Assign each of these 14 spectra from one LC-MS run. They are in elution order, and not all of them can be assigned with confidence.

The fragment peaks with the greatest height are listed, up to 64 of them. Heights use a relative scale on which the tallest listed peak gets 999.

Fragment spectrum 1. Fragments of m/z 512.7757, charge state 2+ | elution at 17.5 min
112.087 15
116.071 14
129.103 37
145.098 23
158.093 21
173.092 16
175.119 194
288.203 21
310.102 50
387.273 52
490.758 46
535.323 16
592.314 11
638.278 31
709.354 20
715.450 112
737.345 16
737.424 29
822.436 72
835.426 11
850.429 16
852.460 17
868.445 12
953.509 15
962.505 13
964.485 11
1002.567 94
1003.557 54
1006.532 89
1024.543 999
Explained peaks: 175.119 [y1], 288.203 [y2], 387.273 [y3], 715.450 [y6], 852.460 [y7], 953.509 [y8], 173.092 [b2], 310.102 [b3], 638.278 [b6], 737.345 [b7], 850.429 [b8], 158.093 [y1-NH3], 835.426 [y7-NH3], 145.098 [a2], 709.354 [a7], 822.436 [a8], 1024.543 [p], 112.087 [R-NH3 immonium]
Leading candidate: ATDKAEVIR, carrying a sodium ion in place of a proton (+21.982 Da) at an undetermined site [90%]

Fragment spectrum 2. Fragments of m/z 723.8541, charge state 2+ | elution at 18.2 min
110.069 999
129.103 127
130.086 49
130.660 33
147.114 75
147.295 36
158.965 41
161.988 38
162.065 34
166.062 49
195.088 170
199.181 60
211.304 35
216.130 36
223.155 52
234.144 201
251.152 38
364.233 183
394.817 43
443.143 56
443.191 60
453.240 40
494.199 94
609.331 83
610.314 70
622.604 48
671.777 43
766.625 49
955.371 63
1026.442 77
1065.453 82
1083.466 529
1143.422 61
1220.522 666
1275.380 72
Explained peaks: 147.114 [y1], 234.144 [y2], 1026.442 [y9], 1083.466 [y10], 1220.522 [y11], 364.233 [b3], 129.103 [y1-H2O], 130.086 [y1-NH3], 1065.453 [y10-H2O], 199.181 [a2], 195.088 [internal HG], 223.155 [internal LH-CO], 251.152 [internal LH], 110.069 [H immonium]
Leading candidate: LLHGTNTPNQDSK plus a sodium ion in place of a proton (+21.982 Da), site not determined [40%]

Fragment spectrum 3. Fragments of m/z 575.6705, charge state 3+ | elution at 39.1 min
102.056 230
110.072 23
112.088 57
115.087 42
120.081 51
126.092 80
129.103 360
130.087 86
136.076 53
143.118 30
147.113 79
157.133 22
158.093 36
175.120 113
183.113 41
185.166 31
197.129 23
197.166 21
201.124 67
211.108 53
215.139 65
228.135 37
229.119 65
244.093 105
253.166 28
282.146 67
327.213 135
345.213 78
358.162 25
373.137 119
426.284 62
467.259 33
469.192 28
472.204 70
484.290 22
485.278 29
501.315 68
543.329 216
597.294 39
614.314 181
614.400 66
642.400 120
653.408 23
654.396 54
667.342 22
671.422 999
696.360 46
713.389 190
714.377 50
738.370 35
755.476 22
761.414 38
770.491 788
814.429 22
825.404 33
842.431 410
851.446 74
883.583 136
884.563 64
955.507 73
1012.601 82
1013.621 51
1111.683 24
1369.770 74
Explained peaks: 147.113 [y1], 345.213 [y3], 501.315 [y4], 614.400 [y5], 671.422 [y6], 770.491 [y7], 883.583 [y8], 1012.601 [y9], 1111.683 [y10], 1369.770 [y12], 485.278 [b4], 614.314 [b5], 713.389 [b6], 842.431 [b7], 955.507 [b8], 129.103 [y1-H2O], 130.087 [y1-NH3], 484.290 [y4-NH3], 653.408 [y6-H2O], 654.396 [y6-NH3], 327.213 [y6-H2O++], 467.259 [b4-H2O], 597.294 [b5-NH3], 696.360 [b6-NH3], 825.404 [b7-NH3], 814.429 [a7], 201.124 [internal EV-CO], 211.108 [internal EV-H2O], 228.135 [internal LN], 229.119 [internal EV], 244.093 [internal NE], 358.162 [internal EEV], 373.137 [internal NEE], 426.284 [internal VGIR], 472.204 [internal NEEV], 102.056 [E immonium], 112.088 [R-NH3 immonium]
Leading candidate: KLNEEVEIVGIRPTK [99%]
Error: +3.7 ppm; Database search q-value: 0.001

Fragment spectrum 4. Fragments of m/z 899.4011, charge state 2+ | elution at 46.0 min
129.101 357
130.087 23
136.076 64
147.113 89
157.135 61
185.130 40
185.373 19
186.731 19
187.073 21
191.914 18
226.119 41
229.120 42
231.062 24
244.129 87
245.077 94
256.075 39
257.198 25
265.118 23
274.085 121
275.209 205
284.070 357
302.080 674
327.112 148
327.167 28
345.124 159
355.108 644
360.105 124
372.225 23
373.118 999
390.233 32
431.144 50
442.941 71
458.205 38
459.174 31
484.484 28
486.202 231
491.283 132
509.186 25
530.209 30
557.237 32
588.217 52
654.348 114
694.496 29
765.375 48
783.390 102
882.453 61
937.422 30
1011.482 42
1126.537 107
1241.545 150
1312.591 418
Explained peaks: 147.113 [y1], 275.209 [y2], 390.233 [y3], 491.283 [y4], 654.348 [y5], 783.390 [y6], 882.453 [y7], 1126.537 [y9], 1241.545 [y10], 1312.591 [y11], 302.080 [b3], 373.118 [b4], 486.202 [b5], 557.237 [b6], 130.087 [y1-NH3], 257.198 [y2-H2O], 372.225 [y3-H2O], 765.375 [y6-H2O], 284.070 [b3-H2O], 355.108 [b4-H2O], 274.085 [a3], 345.124 [a4], 458.205 [a5], 157.135 [internal AL-CO], 185.130 [internal AL], 187.073 [internal AD], 229.120 [internal EV], 231.062 [internal DD], 244.129 [internal DK], 245.077 [internal DE], 265.118 [internal YT], 360.105 [internal DDE], 431.144 [internal ADDE], 459.174 [internal DDEV], 509.186 [internal EYTD], 136.076 [Y immonium]
Leading candidate: C[+39.9949]GTALADDEVEYTDKK [70%]

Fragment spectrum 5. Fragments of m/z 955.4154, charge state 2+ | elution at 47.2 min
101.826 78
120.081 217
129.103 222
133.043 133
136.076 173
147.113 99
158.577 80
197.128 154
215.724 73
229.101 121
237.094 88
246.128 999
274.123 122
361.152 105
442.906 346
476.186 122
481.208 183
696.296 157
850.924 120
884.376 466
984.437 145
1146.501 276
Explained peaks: 147.113 [y1], 481.208 [y4], 696.296 [y7], 884.376 [y9], 1146.501 [y11], 274.123 [b2], 361.152 [b3], 476.186 [b4], 129.103 [y1-H2O], 133.043 [a1], 246.128 [a2], 136.076 [Y immonium]
Leading candidate: C[+57.0215]LSDMGVYVSTGSAC[+57.0215]SSK at M+1 [90%]
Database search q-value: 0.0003

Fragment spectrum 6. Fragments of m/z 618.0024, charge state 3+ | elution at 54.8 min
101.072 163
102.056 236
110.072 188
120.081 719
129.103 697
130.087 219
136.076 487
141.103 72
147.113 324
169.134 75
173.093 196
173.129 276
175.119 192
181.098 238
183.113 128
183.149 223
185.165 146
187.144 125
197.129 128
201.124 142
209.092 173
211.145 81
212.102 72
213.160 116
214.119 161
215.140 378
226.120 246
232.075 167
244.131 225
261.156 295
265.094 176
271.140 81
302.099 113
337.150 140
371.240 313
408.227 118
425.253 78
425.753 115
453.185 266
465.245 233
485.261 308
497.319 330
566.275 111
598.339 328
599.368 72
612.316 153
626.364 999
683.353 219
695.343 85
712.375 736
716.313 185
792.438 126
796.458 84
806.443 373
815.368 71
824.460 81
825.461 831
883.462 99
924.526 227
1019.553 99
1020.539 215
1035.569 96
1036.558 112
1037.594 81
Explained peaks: 147.113 [y1], 598.339 [y5], 712.375 [y6], 825.461 [y7], 924.526 [y8], 1037.594 [y9], 626.364 [y11++], 716.313 [b7], 815.368 [b8], 129.103 [y1-H2O], 130.087 [y1-NH3], 695.343 [y6-NH3], 215.140 [a2], 612.316 [p-NH3+++], 226.120 [internal TAA-H2O], 244.131 [internal TAA], 302.099 [internal ADD], 453.185 [internal NGH[+15.9949]Q], 101.072 [Q immonium], 102.056 [E immonium], 110.072 [H immonium]
Leading candidate: IETAADDVLVINGH[+15.9949]QIK [65%]

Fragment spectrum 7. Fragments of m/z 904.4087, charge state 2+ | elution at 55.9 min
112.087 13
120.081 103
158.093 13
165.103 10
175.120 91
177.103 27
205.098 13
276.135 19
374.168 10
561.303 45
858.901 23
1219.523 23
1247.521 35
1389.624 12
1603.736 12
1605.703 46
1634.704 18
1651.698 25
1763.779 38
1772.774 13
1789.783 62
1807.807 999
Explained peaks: 175.120 [y1], 561.303 [y5], 1603.736 [y13], 205.098 [b2], 1247.521 [b10], 158.093 [y1-NH3], 374.168 [y3-NH3], 177.103 [a2], 1219.523 [a10], 1807.807 [p], 112.087 [R-NH3 immonium], 120.081 [F immonium]
Leading candidate: GFFQQC[+57.0215]TNLEGLSER + a sodium ion in place of a proton (+21.982 Da) (site open) [40%]

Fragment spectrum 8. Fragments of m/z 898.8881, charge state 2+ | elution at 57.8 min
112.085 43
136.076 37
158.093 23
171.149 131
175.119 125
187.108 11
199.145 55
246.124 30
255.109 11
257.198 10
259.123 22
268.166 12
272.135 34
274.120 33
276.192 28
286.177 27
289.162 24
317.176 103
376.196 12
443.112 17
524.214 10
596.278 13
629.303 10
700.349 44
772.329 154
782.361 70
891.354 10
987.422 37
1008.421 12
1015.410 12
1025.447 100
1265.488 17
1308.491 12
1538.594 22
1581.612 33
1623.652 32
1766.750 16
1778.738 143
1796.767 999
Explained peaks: 175.119 [y1], 289.162 [y2], 376.196 [y3], 596.278 [y5], 782.361 [y6], 1025.447 [y8], 199.145 [b2], 286.177 [b3], 772.329 [b6], 1015.410 [b8], 158.093 [y1-NH3], 272.135 [y2-NH3], 1008.421 [y8-NH3], 1308.491 [y10-NH3], 1581.612 [y12-NH3], 268.166 [b3-H2O], 171.149 [a2], 987.422 [a8], 1796.767 [p], 136.076 [Y immonium]
Leading candidate: VVSWYDNEWGYSNR with a sodium ion in place of a proton (+21.982 Da); the site is not settled [90%]

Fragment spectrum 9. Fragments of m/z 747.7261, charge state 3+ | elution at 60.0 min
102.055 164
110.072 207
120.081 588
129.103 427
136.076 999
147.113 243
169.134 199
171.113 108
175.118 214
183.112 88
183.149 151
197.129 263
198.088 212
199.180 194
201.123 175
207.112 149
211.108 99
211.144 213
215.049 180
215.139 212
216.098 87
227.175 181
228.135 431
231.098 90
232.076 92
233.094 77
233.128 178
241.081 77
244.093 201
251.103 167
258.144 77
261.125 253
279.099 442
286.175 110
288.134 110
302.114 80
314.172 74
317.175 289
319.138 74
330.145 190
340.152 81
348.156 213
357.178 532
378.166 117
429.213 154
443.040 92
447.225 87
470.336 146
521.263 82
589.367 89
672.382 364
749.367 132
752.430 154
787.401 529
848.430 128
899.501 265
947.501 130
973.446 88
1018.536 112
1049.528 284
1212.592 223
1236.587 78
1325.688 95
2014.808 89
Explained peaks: 147.113 [y1], 672.382 [y6], 787.401 [y7], 1049.528 [y9], 1212.592 [y10], 1325.688 [y11], 228.135 [b2], 357.178 [b3], 129.103 [y1-H2O], 258.144 [y2-NH3], 211.108 [b2-NH3], 340.152 [b3-NH3], 330.145 [internal PYS-H2O], 348.156 [internal PYS], 378.166 [internal YVN[+0.9840]], 447.225 [internal PYSV], 102.055 [E immonium], 136.076 [Y immonium]
Leading candidate: INEIPYSVLYYVN[+0.9840]GRPSQK [90%]
Error: +3.9 ppm; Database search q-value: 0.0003

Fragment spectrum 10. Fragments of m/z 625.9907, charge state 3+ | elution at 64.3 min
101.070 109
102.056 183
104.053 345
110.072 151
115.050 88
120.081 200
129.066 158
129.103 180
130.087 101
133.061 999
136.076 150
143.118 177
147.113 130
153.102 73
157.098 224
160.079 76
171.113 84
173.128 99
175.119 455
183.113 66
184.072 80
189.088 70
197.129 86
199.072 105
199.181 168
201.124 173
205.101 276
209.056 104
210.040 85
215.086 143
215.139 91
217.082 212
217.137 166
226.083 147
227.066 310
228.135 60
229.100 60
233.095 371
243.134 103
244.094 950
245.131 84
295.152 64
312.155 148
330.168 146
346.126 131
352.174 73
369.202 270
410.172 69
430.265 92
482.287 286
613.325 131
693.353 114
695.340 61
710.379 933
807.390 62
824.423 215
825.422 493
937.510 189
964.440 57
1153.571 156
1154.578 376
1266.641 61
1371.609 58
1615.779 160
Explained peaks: 147.113 [y1], 430.265 [y4], 964.440 [y9], 129.066 [b2], 129.103 [y1-H2O], 130.087 [y1-NH3], 101.070 [a2], 102.056 [E immonium]
Leading candidate: AGIESIIIDGVEPNPSVK + a potassium ion in place of a proton (+37.956 Da) (site open) [35%]

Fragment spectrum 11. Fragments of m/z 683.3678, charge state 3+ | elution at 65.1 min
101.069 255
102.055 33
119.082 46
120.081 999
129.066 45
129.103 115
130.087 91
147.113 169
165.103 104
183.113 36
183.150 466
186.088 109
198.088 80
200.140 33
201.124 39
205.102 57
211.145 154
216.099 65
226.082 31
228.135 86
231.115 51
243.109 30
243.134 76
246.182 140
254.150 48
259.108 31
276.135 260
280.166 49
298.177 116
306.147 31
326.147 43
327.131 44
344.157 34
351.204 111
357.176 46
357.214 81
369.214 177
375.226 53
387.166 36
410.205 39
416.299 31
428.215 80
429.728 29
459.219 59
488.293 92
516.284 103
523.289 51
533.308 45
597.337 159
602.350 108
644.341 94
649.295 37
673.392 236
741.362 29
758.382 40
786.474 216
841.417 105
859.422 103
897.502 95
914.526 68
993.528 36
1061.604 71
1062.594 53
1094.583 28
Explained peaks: 147.113 [y1], 246.182 [y2], 375.226 [y3], 602.350 [y5], 673.392 [y6], 786.474 [y7], 914.526 [y8], 1061.604 [y9], 211.145 [b2], 298.177 [b3], 369.214 [b4], 516.284 [b5], 644.341 [b6], 758.382 [b7], 129.103 [y1-H2O], 130.087 [y1-NH3], 357.214 [y3-H2O], 897.502 [y8-NH3], 280.166 [b3-H2O], 351.204 [b4-H2O], 741.362 [b7-NH3], 841.417 [b8-H2O], 183.150 [a2], 183.113 [internal IS-H2O], 186.088 [internal AN], 198.088 [internal NT-H2O], 200.140 [internal NL-CO], 201.124 [internal IS], 216.099 [internal NT], 228.135 [internal NL], 243.109 [internal QN], 243.134 [internal LE], 276.135 [internal FQ], 306.147 [internal SAF], 326.147 [internal QNT-H2O], 344.157 [internal QNT], 357.176 [internal NLE], 428.215 [internal ANLE], 102.055 [E immonium], 120.081 [F immonium]
Leading candidate: PISAFQNTQFQLANLEVK [99%]
Error: +3.8 ppm; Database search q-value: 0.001

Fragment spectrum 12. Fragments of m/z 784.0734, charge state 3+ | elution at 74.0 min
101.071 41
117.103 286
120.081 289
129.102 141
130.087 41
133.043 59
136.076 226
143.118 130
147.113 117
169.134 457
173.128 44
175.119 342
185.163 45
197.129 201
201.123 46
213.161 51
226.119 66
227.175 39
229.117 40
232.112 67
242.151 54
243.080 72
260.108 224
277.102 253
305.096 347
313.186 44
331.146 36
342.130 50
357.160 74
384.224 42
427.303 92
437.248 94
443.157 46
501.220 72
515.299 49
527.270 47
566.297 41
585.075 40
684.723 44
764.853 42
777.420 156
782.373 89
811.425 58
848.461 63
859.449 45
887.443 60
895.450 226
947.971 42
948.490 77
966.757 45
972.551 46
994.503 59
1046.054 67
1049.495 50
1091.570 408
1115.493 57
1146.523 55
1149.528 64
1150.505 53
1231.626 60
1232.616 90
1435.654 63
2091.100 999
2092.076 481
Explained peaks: -
Leading candidate: no confident match

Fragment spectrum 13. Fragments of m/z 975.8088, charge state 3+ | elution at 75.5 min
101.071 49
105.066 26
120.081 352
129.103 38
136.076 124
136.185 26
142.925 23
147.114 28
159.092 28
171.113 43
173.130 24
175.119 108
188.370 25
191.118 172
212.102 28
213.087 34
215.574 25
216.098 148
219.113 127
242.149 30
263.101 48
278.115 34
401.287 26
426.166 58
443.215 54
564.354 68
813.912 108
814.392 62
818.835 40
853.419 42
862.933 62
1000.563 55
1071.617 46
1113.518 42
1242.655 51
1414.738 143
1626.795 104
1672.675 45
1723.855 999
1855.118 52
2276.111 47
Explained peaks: 175.119 [y1], 401.287 [y3], 564.354 [y4], 1000.563 [y7], 1071.617 [y8], 1242.655 [y10], 1414.738 [y12], 1626.795 [y14], 813.912 [y14++], 1723.855 [y15], 219.113 [b2], 853.419 [y15-H2O++], 191.118 [a2], 213.087 [internal PD], 216.098 [internal SQ], 242.149 [internal LQ], 263.101 [internal DF], 426.166 [internal YDF], 101.071 [Q immonium], 120.081 [F immonium], 136.076 [Y immonium], 159.092 [W immonium]
Leading candidate: AFSQYDFLQTPPDGDGNAWHLYLLR at M+1 [90%]
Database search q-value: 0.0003

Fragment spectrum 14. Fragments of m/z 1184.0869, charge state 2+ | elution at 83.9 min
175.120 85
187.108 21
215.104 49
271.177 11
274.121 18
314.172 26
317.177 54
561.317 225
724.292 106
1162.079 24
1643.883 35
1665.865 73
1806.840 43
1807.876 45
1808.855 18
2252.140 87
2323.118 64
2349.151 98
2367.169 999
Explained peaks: 175.120 [y1], 561.317 [y4], 1643.883 [y15], 2252.140 [y20], 215.104 [b2], 314.172 [b3], 724.292 [b6], 271.177 [y2-NH3], 187.108 [a2], 2367.169 [p]
Leading candidate: DVVWSDGTPITAQTVVDSWLR with a sodium ion in place of a proton (+21.982 Da); the site is not settled [40%]

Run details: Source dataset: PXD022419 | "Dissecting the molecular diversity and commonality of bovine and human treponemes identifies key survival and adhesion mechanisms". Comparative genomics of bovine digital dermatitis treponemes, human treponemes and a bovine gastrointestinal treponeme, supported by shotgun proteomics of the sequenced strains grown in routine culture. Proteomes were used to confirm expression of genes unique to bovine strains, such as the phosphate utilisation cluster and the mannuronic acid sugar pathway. Experimental condition: material: cell pellet. The peptides come from proteins digested with trypsin. MS instrument: Q Exactive.